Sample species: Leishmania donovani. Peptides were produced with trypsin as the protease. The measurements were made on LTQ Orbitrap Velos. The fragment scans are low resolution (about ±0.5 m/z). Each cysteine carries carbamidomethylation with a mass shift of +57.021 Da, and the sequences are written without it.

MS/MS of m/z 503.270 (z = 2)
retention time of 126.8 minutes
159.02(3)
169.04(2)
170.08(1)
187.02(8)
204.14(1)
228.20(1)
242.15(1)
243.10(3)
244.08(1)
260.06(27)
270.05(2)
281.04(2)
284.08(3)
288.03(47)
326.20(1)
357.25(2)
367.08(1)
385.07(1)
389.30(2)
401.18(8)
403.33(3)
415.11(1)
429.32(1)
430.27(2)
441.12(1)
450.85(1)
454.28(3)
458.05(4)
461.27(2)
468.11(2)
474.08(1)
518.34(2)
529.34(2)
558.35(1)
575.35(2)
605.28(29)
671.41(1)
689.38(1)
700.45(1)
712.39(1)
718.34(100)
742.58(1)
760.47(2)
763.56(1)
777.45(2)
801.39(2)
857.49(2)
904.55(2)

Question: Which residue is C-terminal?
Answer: Residue: lysine (K).

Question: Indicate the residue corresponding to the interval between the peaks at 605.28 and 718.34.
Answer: A difference of 113.06 is observed; it matches leucine or isoleucine (L/I), residue mass 113.08.

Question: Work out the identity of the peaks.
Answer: immonium W (159.02), a2 (260.06), b2 (288.03), y3 (389.30), b3 (401.18), y4 (518.34), y5 (605.28), y6 (718.34)

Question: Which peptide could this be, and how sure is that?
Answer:
1) TWLSEIEK (fairly confident)

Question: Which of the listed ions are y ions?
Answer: y3, y4, y5 and y6.